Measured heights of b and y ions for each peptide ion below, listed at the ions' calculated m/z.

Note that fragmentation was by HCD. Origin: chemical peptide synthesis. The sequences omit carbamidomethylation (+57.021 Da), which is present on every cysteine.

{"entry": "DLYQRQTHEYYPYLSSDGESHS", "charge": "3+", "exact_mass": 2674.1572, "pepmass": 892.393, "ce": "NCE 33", "peakList": [[106.050, 1, "y1"], [229.118, 4, "b2"], [243.109, 16, "y2"], [330.141, 10, "y3"], [516.205, 13, "y5"], [521.757, 31, "b8(2+)"], [586.278, 100, "b9(2+)"], [589.752, 7, "y11(2+)"], [631.232, 5, "y6"], [667.810, 57, "b10(2+)"], [671.283, 2, "y12(2+)"], [676.341, 3, "b5"], [718.264, 9, "y7"], [749.341, 22, "b11(2+)"], [797.868, 4, "b12(2+)"], [804.400, 5, "b6"], [805.296, 18, "y8"], [879.400, 4, "b13(2+)"], [905.448, 16, "b7"], [918.380, 13, "y9"], [1042.506, 6, "b8"], [1081.443, 7, "y10"], [1171.549, 6, "b9"], [1178.496, 23, "y11"], [1334.612, 4, "b10"], [1341.559, 2, "y12"], [1497.676, 2, "b11"]]}

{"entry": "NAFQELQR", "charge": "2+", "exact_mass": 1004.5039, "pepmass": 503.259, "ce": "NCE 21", "peakList": [[175.119, 11, "y1"], [186.087, 57, "b2"], [303.178, 12, "y2"], [333.156, 38, "b3"], [337.185, 4, "y5(2+)"], [410.719, 47, "y6(2+)"], [416.262, 15, "y3"], [446.238, 12, "y7(2+)"], [461.214, 6, "b4"], [545.304, 35, "y4"], [590.257, 6, "b5"], [673.363, 75, "y5"], [703.341, 4, "b6"], [820.431, 100, "y6"], [831.400, 3, "b7"], [891.468, 4, "y7"]]}

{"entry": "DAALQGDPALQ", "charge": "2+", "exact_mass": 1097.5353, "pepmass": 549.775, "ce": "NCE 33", "peakList": [[147.076, 100, "y1"], [187.071, 5, "b2"], [258.108, 7, "b3"], [260.160, 20, "y2"], [839.389, 11, "b9"], [952.473, 13, "b10"]]}

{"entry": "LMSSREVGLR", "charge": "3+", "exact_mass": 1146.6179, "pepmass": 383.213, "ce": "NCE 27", "peakList": [[175.119, 5, "y1"], [245.132, 2, "b2"], [287.171, 1, "y5(2+)"], [288.203, 1, "y2"], [345.224, 2, "y3"], [408.738, 3, "y7(2+)"], [444.293, 2, "y4"], [452.254, 100, "y8(2+)"], [517.774, 75, "y9(2+)"], [573.336, 3, "y5"], [860.429, 1, "b8"]]}

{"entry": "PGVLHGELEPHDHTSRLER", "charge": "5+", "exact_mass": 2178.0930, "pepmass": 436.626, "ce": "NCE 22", "peakList": [[155.081, 2, "b2"], [175.119, 1, "y1"], [252.650, 10, "b5(2+)"], [254.150, 2, "b3"], [281.161, 1, "b6(2+)"], [300.167, 3, "y7(3+)"], [338.509, 3, "y8(3+)"], [345.682, 3, "b7(2+)"], [367.234, 3, "b4"], [381.217, 2, "y6(2+)"], [384.195, 4, "y9(3+)"], [389.537, 4, "b11(3+)"], [402.224, 7, "b8(2+)"], [416.546, 100, "y10(3+)"], [427.879, 9, "b12(3+)"], [449.746, 14, "y7(2+)"], [466.745, 35, "b9(2+)"], [497.255, 5, "y12(3+)"], [504.293, 2, "b5"], [507.260, 16, "y8(2+)"], [515.272, 2, "b10(2+)"], [540.269, 1, "y13(3+)"], [559.276, 18, "y14(3+)"], [575.789, 4, "y9(2+)"], [604.963, 2, "y15(3+)"], [624.316, 6, "y10(2+)"], [642.657, 1, "y16(3+)"], [688.837, 1, "y11(2+)"], [690.357, 1, "b7"], [803.441, 2, "b8"], [932.484, 1, "b9"]]}

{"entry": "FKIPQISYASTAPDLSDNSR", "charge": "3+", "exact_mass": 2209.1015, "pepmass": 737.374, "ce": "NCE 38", "peakList": [[175.119, 14, "y1"], [262.151, 4, "y2"], [276.171, 8, "b2"], [346.172, 3, "y6(2+)"], [376.194, 38, "y3"], [389.255, 2, "b3"], [407.745, 2, "b7(2+)"], [452.212, 20, "y8(2+)"], [489.276, 2, "b8(2+)"], [491.221, 9, "y4"], [578.253, 31, "y5"], [614.366, 4, "b5"], [691.337, 64, "y6"], [727.450, 6, "b6"], [806.364, 32, "y7"], [814.482, 8, "b7"], [903.417, 100, "y8"], [974.454, 9, "y9"], [977.545, 8, "b8"], [1048.583, 3, "b9"], [1075.501, 4, "y10"], [1135.615, 1, "b10"], [1162.533, 7, "y11"], [1233.571, 2, "y12"]]}

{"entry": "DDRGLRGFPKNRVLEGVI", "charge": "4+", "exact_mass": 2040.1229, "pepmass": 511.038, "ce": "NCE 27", "peakList": [[132.102, 23, "y1"], [231.170, 1, "y2"], [288.192, 1, "y3"], [357.188, 1, "b6(2+)"], [381.540, 1, "b10(3+)"], [417.234, 1, "y4"], [459.233, 1, "b8(2+)"], [504.611, 1, "b13(3+)"], [542.306, 1, "b14(3+)"], [571.807, 1, "b10(2+)"], [585.320, 4, "b15(3+)"], [604.327, 40, "b16(3+)"], [637.350, 100, "b17(3+)"], [905.987, 1, "b16(2+)"]]}

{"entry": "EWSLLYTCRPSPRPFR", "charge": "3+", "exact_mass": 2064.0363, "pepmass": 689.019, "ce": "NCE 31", "peakList": [[175.119, 21, "y1"], [316.129, 19, "b2"], [403.161, 14, "b3"], [419.240, 10, "y3"], [428.743, 18, "y7(2+)"], [586.809, 4, "y9(2+)"], [629.329, 24, "b5"], [637.333, 19, "y10(2+)"], [718.864, 47, "y11(2+)"], [775.406, 41, "y12(2+)"], [831.948, 23, "y13(2+)"], [856.479, 7, "y7"], [875.464, 100, "y14(2+)"], [945.970, 10, "b15(2+)"]]}

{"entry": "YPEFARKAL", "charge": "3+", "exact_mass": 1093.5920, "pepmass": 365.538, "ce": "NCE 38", "peakList": [[132.102, 22, "y1"], [203.139, 6, "y2"], [331.234, 16, "y3"], [353.224, 3, "y6(2+)"], [466.272, 2, "y8(2+)"], [487.335, 9, "y4"], [558.372, 43, "y5"], [705.441, 100, "y6"], [834.483, 95, "y7"]]}

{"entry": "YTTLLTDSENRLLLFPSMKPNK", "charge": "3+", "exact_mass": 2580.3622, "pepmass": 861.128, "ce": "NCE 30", "peakList": [[147.113, 15, "y1"], [261.156, 19, "y2"], [265.118, 20, "b2"], [358.208, 67, "y3"], [401.218, 29, "y7(2+)"], [474.752, 12, "y8(2+)"], [479.250, 10, "b4"], [647.817, 13, "b11(2+)"], [704.376, 10, "y6"], [801.429, 68, "y7"], [887.488, 25, "y15(2+)"], [945.001, 26, "y16(2+)"], [948.497, 31, "y8"], [995.525, 100, "y17(2+)"], [1052.067, 75, "y18(2+)"], [1061.581, 16, "y9"], [1159.133, 44, "y20(2+)"]]}

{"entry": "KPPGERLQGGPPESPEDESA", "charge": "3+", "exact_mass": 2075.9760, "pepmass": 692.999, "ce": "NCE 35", "peakList": [[177.087, 68, "y2"], [226.155, 33, "b2"], [510.783, 23, "b10(2+)"], [559.309, 20, "b11(2+)"], [607.836, 11, "b12(2+)"], [647.252, 13, "y6"], [672.357, 75, "b13(2+)"], [715.873, 100, "b14(2+)"], [828.921, 30, "b16(2+)"], [886.434, 36, "b17(2+)"], [950.955, 19, "b18(2+)"], [1020.559, 13, "b10"]]}

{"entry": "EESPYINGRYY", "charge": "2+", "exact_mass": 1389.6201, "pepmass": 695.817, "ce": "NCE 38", "peakList": [[182.081, 63, "y1"], [259.092, 19, "b2"], [345.145, 26, "y2"], [558.267, 32, "y4"], [672.310, 100, "y5"], [785.394, 83, "y6"], [948.457, 60, "y7"], [1045.510, 54, "y8"], [1046.490, 26, "b9"], [1132.542, 21, "y9"]]}

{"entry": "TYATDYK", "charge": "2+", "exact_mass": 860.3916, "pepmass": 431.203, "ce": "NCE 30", "peakList": [[147.113, 21, "y1"], [265.118, 22, "b2"], [310.176, 63, "y2"], [336.155, 3, "b3"], [380.679, 1, "y6(2+)"], [425.203, 12, "y3"], [526.251, 18, "y4"], [597.288, 100, "y5"], [760.351, 20, "y6"]]}